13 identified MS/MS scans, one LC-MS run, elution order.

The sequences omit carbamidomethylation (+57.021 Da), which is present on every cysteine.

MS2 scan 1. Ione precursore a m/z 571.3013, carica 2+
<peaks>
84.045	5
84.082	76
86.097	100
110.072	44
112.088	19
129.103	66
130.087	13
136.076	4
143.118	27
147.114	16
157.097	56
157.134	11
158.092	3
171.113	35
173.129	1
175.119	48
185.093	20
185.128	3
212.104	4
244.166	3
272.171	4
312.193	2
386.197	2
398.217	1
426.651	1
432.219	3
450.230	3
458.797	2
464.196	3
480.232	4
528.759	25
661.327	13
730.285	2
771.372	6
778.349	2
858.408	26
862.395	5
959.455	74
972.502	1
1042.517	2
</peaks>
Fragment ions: Q-NH3 immonium = 84.045 | K-NH3 immonium = 84.082 | L/I immonium = 86.097 | H immonium = 110.072 | y1-H2O = 129.103 | y1-NH3 = 130.087 | a2 = 143.118 | y1 = 147.114 | b2 = 171.113 | y7^2+ = 386.197 | y3 = 398.217 | y7 = 771.372 | y8 = 858.408 | y10 = 1042.517
Call: VALSSGTQNHK
Conf.: very strong
Monoisotopic mass: 1140.5887 Da
Precursor neutral mass: 1140.588 Da
Stretches of unproven order: S5-Q8, N9-H10

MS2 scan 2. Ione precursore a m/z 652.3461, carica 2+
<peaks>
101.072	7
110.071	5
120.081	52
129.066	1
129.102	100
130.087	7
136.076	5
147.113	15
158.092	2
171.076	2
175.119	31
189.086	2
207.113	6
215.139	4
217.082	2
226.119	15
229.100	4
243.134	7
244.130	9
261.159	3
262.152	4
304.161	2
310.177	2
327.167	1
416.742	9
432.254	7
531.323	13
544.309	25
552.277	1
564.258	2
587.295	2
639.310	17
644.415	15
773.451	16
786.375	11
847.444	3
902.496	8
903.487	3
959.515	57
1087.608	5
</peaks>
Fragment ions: y1-NH3 = 158.092 | y1 = 175.119 | a2 = 189.086 | b2 = 217.082 | y2 = 304.161 | b3-H2O = 327.167 | y3 = 432.254 | y4 = 531.323 | y9^2+ = 544.309 | y5 = 644.415 | y6 = 773.451 | y7 = 902.496 | y8 = 959.515 | y9 = 1087.608
Call: TDKGEEIVKER
Conf.: very strong
Monoisotopic mass: 1302.6779 Da
Precursor neutral mass: 1302.678 Da
Stretches of unproven order: T1-D2

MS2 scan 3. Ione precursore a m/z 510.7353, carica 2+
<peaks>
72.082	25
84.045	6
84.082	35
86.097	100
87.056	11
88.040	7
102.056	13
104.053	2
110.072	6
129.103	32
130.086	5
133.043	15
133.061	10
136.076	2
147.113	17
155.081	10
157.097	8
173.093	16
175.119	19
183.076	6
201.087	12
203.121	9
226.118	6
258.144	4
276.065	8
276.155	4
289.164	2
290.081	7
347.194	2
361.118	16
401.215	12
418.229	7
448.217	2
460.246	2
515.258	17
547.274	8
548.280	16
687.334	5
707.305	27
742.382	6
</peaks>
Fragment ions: E-H2O immonium = 84.045 | K-NH3 immonium = 84.082 | L/I immonium = 86.097 | a1 = 102.056 | y1-H2O = 129.103 | y1-NH3 = 130.086 | C(cam) immonium = 133.043 | y1 = 147.113 | a2 = 173.093 | b2-H2O = 183.076 | b2 = 201.087 | y2-H2O = 258.144 | y2 = 276.155 | int(CE) = 290.081 | y3 = 347.194 | int(CEA) = 361.118 | y4 = 418.229 | y5 = 547.274 | y6 = 707.305
Call: EAICEAAEK
Conf.: very strong
Monoisotopic mass: 1019.4594 Da
Precursor neutral mass: 1019.456 Da
Stretches of unproven order: E1-A2

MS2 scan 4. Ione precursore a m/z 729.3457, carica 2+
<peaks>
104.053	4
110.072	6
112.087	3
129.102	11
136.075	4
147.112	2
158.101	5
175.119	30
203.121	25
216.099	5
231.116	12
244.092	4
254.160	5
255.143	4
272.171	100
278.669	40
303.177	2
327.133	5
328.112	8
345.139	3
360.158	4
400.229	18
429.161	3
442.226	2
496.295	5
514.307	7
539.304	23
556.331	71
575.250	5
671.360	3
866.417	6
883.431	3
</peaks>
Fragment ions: M immonium = 104.053 | R-NH3 immonium = 112.087 | y1 = 175.119 | a2 = 203.121 | int(NT) = 216.099 | b2 = 231.116 | int(EN) = 244.092 | int(PR) = 254.160 | y2 = 303.177 | int(PDD) = 328.112 | int(ENT) = 345.139 | b3 = 360.158 | int(TPDD) = 429.161 | y7^2+ = 442.226 | y4-NH3 = 539.304 | y4 = 556.331 | b5 = 575.250 | y5 = 671.360 | y7-NH3 = 866.417 | y7 = 883.431
Call: MVENTPDDPRQR
Conf.: very strong
Monoisotopic mass: 1456.6729 Da
Precursor neutral mass: 1456.677 Da
Stretches of unproven order: M1-V2, N4-T5, P6-D7, P9-R10

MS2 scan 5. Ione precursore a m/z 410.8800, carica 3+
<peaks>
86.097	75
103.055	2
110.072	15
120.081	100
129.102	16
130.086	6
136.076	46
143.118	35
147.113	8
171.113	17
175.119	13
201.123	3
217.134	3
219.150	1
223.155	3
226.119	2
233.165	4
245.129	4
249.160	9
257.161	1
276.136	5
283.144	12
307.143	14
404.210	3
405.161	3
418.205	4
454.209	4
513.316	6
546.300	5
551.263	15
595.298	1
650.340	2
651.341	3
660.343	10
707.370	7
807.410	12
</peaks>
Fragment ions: L/I immonium = 86.097 | F immonium = 120.081 | Y immonium = 136.076 | y1 = 175.119 | a2 = 283.144 | y6^2+ = 404.210 | y3 = 418.205 | y4 = 546.300 | y5 = 660.343 | y6 = 807.410
Call: FYIFNKNER
Conf.: very strong
Monoisotopic mass: 1229.6193 Da
Precursor neutral mass: 1229.618 Da
Stretches of unproven order: F1-I3, N7-E8

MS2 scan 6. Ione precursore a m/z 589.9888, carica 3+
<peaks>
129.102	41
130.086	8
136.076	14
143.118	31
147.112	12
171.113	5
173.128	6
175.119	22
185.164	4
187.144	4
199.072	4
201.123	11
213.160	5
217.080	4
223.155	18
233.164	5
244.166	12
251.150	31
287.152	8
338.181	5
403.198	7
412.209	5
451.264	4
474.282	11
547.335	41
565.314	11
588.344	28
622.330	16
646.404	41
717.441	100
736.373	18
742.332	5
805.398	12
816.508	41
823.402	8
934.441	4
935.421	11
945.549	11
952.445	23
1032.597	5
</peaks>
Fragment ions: y1-H2O = 129.102 | y1-NH3 = 130.086 | int(VA-CO) = 143.118 | y1 = 147.112 | int(VA) = 171.113 | int(LS-CO) = 173.128 | int(SE-H2O) = 199.072 | int(LS) = 201.123 | int(SE) = 217.080 | a2 = 223.155 | y2 = 244.166 | b2 = 251.150 | b3 = 338.181 | b8-H2O^2+ = 403.198 | b8^2+ = 412.209 | b4 = 451.264 | int(AVFR) = 474.282 | y4 = 547.335 | b5 = 565.314 | b6 = 622.330 | y5 = 646.404 | y6 = 717.441 | b7 = 736.373 | b8-H2O = 805.398 | y7 = 816.508 | b8 = 823.402 | b9-H2O = 934.441 | b9-NH3 = 935.421 | y8 = 945.549 | b9 = 952.445
Call: HLSLNGNSEVAVFRPK
Conf.: very strong
Monoisotopic mass: 1766.9428 Da
Precursor neutral mass: 1766.945 Da
Stretches of unproven order: H1-L2, F13-R14

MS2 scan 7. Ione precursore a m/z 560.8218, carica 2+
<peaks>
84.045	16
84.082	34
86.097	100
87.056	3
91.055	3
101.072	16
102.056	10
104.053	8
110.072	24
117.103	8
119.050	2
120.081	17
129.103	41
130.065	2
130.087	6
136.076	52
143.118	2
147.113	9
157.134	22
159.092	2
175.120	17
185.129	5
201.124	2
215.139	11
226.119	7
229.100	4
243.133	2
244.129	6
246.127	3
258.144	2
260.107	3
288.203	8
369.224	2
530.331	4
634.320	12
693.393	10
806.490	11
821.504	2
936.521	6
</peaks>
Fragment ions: E-H2O immonium = 84.045 | K-NH3 immonium = 84.082 | L/I immonium = 86.097 | E immonium = 102.056 | Y immonium = 136.076 | a2 = 157.134 | y1 = 175.120 | b2 = 185.129 | int(LE-CO) = 215.139 | int(LE) = 243.133 | int(DK) = 244.129 | y2 = 288.203 | y4 = 530.331 | y5 = 693.393 | y7 = 936.521
Call: AIDKYLELR
Conf.: very strong
Monoisotopic mass: 1119.6288 Da
Precursor neutral mass: 1119.629 Da
Stretches of unproven order: A1-I2, D3-K4, L6-E7

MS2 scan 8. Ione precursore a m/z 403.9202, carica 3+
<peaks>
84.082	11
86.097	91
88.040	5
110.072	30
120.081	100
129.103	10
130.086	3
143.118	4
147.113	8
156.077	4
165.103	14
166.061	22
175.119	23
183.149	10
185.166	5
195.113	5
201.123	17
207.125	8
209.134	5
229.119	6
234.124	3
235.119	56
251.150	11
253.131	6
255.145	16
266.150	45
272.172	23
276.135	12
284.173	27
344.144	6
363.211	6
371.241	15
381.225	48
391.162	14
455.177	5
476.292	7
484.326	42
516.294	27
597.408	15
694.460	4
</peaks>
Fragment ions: L/I immonium = 86.097 | H immonium = 110.072 | y1 = 175.119 | b2 = 251.150 | y2-NH3 = 255.145 | int(PPA) = 266.150 | y2 = 272.172 | y3 = 371.241 | y4 = 484.326 | b5 = 516.294 | y5 = 597.408 | y6 = 694.460
Call: LHPPAPLLVPR
Conf.: very strong
Monoisotopic mass: 1208.7394 Da
Precursor neutral mass: 1208.739 Da
Stretches of unproven order: L1-H2, P3-A5

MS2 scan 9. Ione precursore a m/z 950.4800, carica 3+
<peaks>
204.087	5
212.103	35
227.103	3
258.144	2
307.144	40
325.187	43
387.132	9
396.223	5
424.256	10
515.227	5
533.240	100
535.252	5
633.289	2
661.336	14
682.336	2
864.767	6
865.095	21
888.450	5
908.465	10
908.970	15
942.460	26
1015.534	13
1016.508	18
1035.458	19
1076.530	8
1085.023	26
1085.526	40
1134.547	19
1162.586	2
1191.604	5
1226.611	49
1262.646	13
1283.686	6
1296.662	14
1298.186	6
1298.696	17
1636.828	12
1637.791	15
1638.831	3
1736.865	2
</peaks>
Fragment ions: int(PN) = 212.103 | int(EP) = 227.103 | b3 = 258.144 | y2 = 307.144 | int(PNL) = 325.187 | int(PEC) = 387.132 | int(APNL) = 396.223 | int(PNLV) = 424.256 | y4-H2O = 515.227 | y4 = 533.240 | y5 = 661.336 | y23^3+ = 864.767 | y24^3+ = 888.450 | y16^2+ = 908.465 | b17-H2O^2+ = 908.970 | y9 = 1015.534 | y18^2+ = 1016.508 | y19-NH3^2+ = 1076.530 | y19^2+ = 1085.023 | y19^2+ isotope = 1085.526 | y20^2+ = 1134.547 | y10 = 1162.586 | y23^2+ = 1296.662
Call: SVAPNLVHTDEREPAAFGPSLKPECK
Conf.: strong
Monoisotopic mass: 2848.4178 Da
Precursor neutral mass: 2848.418 Da
Stretches of unproven order: S1-V2, P4-L6, T9-D10, E11-A16, G18-L21, P23-E24, C25-K26

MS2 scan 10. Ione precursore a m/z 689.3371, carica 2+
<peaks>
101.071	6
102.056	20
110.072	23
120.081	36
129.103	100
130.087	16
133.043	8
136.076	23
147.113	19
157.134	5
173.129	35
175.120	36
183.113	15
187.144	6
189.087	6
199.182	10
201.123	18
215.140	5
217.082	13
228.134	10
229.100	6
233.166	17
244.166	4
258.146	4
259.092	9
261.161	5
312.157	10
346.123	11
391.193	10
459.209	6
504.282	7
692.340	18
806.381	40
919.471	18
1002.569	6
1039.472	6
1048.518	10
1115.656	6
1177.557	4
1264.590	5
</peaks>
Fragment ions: E immonium = 102.056 | a2 = 173.129 | y1 = 175.120 | b2-H2O = 183.113 | b2 = 201.123 | b3-H2O = 312.157 | int(SEE) = 346.123 | y3 = 391.193 | b4 = 459.209 | y4 = 504.282 | y6 = 692.340 | y7 = 806.381 | y8 = 919.471 | y9 = 1048.518 | y10 = 1177.557 | y11 = 1264.590
Call: LSEEINGMISER
Conf.: very strong
Monoisotopic mass: 1376.6606 Da
Precursor neutral mass: 1376.660 Da
Stretches of unproven order: G7-M8, S10-E11

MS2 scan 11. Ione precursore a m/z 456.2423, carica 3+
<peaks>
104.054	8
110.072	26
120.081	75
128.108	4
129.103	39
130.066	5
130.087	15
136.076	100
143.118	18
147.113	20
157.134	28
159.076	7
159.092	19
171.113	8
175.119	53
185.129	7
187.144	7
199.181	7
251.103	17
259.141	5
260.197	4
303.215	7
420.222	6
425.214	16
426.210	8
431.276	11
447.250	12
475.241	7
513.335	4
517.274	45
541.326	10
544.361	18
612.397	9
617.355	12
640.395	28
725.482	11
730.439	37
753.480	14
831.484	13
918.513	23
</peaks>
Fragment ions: Y immonium = 136.076 | a2 = 143.118 | W immonium = 159.092 | b2 = 171.113 | y1 = 175.119 | int(YS) = 251.103 | y2 = 303.215 | y3 = 431.276 | y4 = 544.361 | y5 = 730.439 | y6 = 831.484 | y7 = 918.513
Call: LGDYSTWLQKR
Conf.: very strong
Monoisotopic mass: 1365.7041 Da
Precursor neutral mass: 1365.705 Da
Stretches of unproven order: L1-G2, D3-Y4

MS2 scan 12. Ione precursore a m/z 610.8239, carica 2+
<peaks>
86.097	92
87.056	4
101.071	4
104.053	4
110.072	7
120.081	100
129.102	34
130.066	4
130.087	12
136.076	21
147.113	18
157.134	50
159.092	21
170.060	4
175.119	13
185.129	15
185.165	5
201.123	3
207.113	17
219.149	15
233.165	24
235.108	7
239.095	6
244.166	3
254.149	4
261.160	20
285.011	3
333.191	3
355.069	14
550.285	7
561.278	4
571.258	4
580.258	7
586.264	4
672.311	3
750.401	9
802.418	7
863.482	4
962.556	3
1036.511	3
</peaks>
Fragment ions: L/I immonium = 86.097 | N immonium = 87.056 | Q immonium = 101.071 | F immonium = 120.081 | y1-H2O = 129.102 | y1-NH3 = 130.087 | y1 = 147.113 | a2 = 157.134 | W immonium = 159.092 | b2 = 185.129 | int(IS) = 201.123 | int(SF-CO) = 207.113 | int(FL-CO) = 233.165 | int(SF) = 235.108 | a3 = 244.166 | b3-H2O = 254.149 | int(FL) = 261.160 | y2 = 333.191 | y4 = 561.278 | y5-NH3 = 672.311 | y6 = 802.418 | y8 = 1036.511
Call: AISFLQNNWK
Conf.: very strong
Monoisotopic mass: 1219.6350 Da
Precursor neutral mass: 1219.633 Da
Stretches of unproven order: A1-I2, S3-F4, L5-Q6

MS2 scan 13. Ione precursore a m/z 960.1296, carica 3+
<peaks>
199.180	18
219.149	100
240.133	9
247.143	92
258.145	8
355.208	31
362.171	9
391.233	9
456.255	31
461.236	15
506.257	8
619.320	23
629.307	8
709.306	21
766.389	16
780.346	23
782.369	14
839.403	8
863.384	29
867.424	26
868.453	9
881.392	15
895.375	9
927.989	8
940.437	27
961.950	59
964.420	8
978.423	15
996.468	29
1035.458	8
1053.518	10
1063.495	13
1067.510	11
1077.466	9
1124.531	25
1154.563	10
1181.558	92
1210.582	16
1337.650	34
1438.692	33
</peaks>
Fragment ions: a2 = 219.149 | int(VTG-H2O) = 240.133 | b2 = 247.143 | int(VTG) = 258.145 | y3 = 355.208 | int(FVD) = 362.171 | y4 = 456.255 | b4 = 461.236 | y5 = 619.320 | y6 = 766.389 | y7 = 867.424 | y8 = 996.468 | y9 = 1067.510 | y10 = 1124.531 | y11 = 1181.558 | y13 = 1337.650 | y14 = 1438.692
Call: VFVDPGGSHCIATVTGVGGAETFYTHAK
Conf.: strong
Monoisotopic mass: 2877.3756 Da
Precursor neutral mass: 2877.367 Da
Stretches of unproven order: V1-F2, V3-D4, P5-V14, G16-V17, H26-K28

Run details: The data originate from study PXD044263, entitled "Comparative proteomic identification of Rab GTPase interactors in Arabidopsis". The sample material stems from Arabidopsis thaliana. Sample details: strain: Col-0; material: roots; treatment: naphthyl acetic acid; dose: 5 µM; time: 3 days after treatment (17 days growth); medium: 0.3x Murashige and Skoog, 1% sucrose, liquid; extract: anti-GFP co-immunoprecipitation of crosslinked microsomes. The peptides result from digestion with trypsin. Instrument for these spectra: Q Exactive.